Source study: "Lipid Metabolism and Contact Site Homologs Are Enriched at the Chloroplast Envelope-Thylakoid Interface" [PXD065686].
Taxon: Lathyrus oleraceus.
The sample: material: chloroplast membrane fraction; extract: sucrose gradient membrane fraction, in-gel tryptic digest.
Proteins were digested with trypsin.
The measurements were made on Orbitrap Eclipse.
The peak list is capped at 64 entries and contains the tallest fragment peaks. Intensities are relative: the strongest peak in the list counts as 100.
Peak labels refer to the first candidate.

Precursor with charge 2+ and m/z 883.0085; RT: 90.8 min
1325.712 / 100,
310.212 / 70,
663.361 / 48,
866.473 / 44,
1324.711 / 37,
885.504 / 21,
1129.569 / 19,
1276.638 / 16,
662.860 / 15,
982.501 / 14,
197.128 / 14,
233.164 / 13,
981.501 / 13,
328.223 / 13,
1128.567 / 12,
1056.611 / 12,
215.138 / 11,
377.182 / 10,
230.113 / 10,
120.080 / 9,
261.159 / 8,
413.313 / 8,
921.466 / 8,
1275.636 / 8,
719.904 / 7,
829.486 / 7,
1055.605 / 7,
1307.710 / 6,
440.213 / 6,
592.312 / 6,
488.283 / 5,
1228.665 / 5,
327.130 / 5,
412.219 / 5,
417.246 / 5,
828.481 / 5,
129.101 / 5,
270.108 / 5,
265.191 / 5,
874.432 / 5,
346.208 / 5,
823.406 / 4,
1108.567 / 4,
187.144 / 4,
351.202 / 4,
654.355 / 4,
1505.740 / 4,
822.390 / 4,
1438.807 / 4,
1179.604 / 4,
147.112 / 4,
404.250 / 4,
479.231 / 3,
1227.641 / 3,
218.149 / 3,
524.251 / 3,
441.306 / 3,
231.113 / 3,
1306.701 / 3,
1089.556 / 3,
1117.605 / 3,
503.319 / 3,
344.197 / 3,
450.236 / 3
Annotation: 147.112 y1 +K | 218.149 y2 +A | 404.250 y4 +SV | 503.319 y5 +V | 828.481 y8 +PEV | 885.504 y9 +G | 1055.605 y11 +GI | 1324.711 y14 +PGD | 662.860 y14^2+ | 215.138 b2 +IT | 328.223 b3 +L | 441.306 b4 +L | 129.101 y1-H2O | 1306.701 y14-H2O | 197.128 b2-H2O | 310.212 b3-H2O | 187.144 a2 | 413.313 a4 | 270.108 int(PGD) | 327.130 int(PGDG) | 440.213 int(PGDGI)
Sequence: ITLLPGDGIGPEVVSVAK (prob. 99%)
Chemical formula: C80H137N19O25
Error: -0.5 ppm
Intensity explained: 35%
Protein match: 3-isopropylmalate dehydrogenase (KIW84_058357, A0A9D5AM99)
Protein's organism: Pisum sativum